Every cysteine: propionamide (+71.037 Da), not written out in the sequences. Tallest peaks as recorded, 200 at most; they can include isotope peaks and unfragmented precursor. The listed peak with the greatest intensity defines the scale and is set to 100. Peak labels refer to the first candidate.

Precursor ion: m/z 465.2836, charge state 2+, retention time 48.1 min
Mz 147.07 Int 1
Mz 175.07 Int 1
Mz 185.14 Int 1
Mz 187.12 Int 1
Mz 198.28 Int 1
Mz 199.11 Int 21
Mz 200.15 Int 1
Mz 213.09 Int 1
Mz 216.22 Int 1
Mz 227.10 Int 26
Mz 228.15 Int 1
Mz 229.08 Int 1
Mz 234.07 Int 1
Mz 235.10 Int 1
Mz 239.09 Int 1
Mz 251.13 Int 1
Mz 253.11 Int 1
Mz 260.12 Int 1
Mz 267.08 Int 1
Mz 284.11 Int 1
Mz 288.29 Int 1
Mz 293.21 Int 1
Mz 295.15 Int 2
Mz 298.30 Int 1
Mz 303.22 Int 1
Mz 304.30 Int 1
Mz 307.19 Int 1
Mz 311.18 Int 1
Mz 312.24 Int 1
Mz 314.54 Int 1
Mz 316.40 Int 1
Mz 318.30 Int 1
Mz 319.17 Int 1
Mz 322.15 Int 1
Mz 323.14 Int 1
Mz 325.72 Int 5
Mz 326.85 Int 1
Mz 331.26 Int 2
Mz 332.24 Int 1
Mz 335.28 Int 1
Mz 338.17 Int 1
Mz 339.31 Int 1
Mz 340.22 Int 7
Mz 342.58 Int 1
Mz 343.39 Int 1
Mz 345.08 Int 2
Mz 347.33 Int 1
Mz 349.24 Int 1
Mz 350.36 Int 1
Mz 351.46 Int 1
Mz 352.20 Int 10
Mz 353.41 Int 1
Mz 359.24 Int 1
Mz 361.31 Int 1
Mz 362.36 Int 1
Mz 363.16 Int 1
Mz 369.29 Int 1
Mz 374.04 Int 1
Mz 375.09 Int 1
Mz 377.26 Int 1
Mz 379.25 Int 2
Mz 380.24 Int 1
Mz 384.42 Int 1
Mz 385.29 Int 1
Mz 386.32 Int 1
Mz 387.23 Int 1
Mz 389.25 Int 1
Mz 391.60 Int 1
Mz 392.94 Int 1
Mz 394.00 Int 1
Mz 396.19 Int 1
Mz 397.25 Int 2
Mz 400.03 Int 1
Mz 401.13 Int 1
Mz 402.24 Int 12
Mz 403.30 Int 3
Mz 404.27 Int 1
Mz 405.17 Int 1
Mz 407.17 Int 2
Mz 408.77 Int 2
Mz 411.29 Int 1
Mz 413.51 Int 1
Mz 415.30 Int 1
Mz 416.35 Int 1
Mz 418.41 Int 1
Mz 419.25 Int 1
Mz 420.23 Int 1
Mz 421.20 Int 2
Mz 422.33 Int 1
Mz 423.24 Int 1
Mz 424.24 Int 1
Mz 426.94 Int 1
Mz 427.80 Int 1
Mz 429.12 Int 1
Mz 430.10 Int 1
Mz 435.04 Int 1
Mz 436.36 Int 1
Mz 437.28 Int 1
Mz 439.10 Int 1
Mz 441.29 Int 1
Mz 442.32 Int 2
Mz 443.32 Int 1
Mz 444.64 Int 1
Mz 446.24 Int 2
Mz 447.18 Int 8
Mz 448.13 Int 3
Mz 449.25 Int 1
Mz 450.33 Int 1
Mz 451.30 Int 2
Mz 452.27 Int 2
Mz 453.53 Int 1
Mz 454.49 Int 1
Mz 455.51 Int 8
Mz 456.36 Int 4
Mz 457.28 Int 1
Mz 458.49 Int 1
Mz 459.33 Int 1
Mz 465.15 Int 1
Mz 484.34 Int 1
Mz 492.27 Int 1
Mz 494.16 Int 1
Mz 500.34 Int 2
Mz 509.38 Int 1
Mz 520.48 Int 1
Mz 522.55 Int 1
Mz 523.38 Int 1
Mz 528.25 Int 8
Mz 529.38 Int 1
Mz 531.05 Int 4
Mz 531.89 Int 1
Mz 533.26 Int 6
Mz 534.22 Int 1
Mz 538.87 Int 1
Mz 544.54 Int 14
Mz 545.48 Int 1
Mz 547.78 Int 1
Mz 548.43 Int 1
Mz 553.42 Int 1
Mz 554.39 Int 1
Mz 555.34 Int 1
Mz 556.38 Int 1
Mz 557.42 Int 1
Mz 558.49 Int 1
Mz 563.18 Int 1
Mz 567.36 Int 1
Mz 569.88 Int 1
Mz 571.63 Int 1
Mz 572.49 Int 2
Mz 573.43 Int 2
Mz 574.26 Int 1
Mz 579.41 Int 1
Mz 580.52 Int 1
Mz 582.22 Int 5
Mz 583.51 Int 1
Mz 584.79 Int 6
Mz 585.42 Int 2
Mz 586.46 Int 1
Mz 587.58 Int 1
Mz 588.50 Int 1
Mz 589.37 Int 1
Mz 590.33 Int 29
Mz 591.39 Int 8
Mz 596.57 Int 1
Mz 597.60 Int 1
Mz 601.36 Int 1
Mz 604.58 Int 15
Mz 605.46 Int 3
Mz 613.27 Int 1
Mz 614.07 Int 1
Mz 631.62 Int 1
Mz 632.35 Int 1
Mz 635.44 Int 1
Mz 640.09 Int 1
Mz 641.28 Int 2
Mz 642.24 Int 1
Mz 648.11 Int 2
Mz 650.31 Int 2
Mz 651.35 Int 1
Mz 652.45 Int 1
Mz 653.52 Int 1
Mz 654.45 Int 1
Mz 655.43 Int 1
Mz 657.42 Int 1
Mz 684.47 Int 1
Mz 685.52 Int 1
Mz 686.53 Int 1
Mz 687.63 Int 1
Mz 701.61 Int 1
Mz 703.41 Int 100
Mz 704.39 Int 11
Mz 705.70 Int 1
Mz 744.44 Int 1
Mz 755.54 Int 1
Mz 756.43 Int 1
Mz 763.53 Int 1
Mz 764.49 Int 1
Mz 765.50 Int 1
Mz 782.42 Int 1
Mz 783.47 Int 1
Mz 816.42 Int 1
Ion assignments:
y7 703.41
y6 590.33
b2 227.10
a2 199.11
y4 402.24
y7 iso1 704.39
y7++ 352.20
b5 528.25
y6 iso1 591.39
b3 340.22
y5 533.26
y4 iso1 403.30
b4-H2O 379.25
b4 397.25
y3 345.08
a5 500.34
b4-H2O iso1 380.24
y5 iso1 534.22
b5 iso1 529.38
Match: LILGMGGIR - 0.99
Bonds covered: 5 of 8
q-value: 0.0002
Order not fixed by the main ion series: G7-R9

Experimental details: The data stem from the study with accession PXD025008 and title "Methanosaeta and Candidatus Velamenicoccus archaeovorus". Experimental condition: run type: fraction series; organism: Methanosaeta and Candidatus Velamenicoccus archaeovorus (enrichment culture); material: cells; medium: methanogenic medium with limonene as carbon source; extract: 10 000 S pellet (10kS cells); fraction: gel slice 02. Protease: trypsin. Recorded with CID fragmentation (instrument: LTQ Orbitrap Velos). Low-resolution MS/MS; allow 0.5 m/z on fragment masses.